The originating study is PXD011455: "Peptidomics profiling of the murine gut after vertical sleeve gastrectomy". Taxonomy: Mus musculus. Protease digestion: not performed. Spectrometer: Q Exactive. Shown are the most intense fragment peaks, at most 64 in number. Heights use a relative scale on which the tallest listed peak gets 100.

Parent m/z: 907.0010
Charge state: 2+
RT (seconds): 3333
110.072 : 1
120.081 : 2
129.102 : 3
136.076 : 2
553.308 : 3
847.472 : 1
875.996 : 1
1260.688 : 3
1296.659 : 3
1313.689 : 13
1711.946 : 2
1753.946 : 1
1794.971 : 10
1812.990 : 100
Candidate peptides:
1. RPAIDYNRVLDLGPIT	0.60
Precursor neutral mass: 1811.987 Da
Annotation:
Imm-Y: 136.08
b5: 553.31
b15²⁺: 847.47
y11: 1260.69
b11-NH3: 1296.66
b11: 1313.69
parent: 1812.99